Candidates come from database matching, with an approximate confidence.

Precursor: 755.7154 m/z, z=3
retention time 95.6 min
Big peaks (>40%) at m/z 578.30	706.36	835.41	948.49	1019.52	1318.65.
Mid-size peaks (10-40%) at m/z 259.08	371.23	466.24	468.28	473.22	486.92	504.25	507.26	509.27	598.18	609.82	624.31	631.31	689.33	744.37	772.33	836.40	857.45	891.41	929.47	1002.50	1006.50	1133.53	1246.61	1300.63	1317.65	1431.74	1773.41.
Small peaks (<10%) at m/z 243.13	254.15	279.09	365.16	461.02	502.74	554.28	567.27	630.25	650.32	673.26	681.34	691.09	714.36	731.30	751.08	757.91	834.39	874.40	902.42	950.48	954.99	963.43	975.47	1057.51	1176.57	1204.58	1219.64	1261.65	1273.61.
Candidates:
1. ITGITEEIM(+15.99)EIALEQAFNAR	very strong
Elemental formula: C98H161N25O34S; Mass error: -5.1 ppm; Intensity explained: 56%; Cleavages seen: 10 of 19; Order not fixed by the main ion series: I1-E7, F17-R20
Ion assignments:
b3-H2O: 254.15
y8-NH3++: 466.24
b5-H2O: 468.28
internal ITEE: 473.22
y4: 507.26
y5: 578.30
y6-NH3: 689.33
y6: 706.36
b7: 744.37
y7: 835.41
b8: 857.45
y8: 948.49
y9-NH3: 1002.50
y9: 1019.52
b10: 1133.53
b11: 1246.61
y11: 1261.65
b12: 1317.65
b12 isotope: 1318.65

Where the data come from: The digest was prepared with trypsin. Note that the instrument was timsTOF Pro.